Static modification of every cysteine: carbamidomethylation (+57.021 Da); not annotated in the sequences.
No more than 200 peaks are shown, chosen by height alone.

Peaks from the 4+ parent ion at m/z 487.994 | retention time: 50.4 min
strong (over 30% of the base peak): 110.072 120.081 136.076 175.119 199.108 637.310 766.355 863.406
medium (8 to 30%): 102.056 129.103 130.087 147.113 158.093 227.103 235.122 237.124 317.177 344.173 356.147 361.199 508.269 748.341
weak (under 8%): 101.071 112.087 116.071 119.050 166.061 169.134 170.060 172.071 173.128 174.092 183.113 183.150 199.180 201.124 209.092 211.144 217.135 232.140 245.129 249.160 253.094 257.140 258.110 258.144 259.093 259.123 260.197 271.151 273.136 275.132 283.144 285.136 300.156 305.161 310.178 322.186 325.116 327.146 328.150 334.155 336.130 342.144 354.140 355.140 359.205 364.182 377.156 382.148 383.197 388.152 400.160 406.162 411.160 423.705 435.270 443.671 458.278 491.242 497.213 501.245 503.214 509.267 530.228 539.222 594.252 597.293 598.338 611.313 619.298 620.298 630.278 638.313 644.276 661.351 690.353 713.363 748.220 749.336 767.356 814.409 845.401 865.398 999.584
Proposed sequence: TDHYLYVDKTDYLFR, probability 0.99
Modifications: none
Formula: C91H129N21O27
Calculated mass: 1947.9367 Da
Intensity explained: 28%
Cleavages seen: 8 of 14
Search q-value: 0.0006
Protein: AAA-ATPase-like domain-containing protein (HMPREF9195_00672, A0AA87NT32)
Position in protein: 19-33
Neutral mass: 1947.947 Da
Residues the ladder does not order: T1-H3, Y4-L5, Y6-K9
Peak assignments: 136.076 -> imm(Y), 110.072 -> imm(H), 120.081 -> imm(F), 175.119 -> y1, 158.093 -> y1-NH3, 354.140 -> b3, 112.087 -> imm(R-NH3), 598.338 -> y4, 814.409 -> y6, 336.130 -> b3-H2O, 630.278 -> b5, 322.186 -> y2, 713.363 -> y5, 305.161 -> y2-NH3, 435.270 -> y3, 355.140 -> b3 isotope
Likely co-fragmented peptide: IPEEFWR (2+), giving 211.144 -> b2, 361.199 -> y2, 508.269 -> y3, 637.310 -> y4, 766.355 -> y5, 863.406 -> y6

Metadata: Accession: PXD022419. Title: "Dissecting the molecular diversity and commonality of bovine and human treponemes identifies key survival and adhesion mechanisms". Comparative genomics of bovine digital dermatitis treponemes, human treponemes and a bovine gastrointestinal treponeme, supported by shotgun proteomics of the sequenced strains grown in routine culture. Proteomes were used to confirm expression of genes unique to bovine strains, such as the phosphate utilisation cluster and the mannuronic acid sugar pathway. Digestion protease: trypsin. Spectra were acquired on Q Exactive.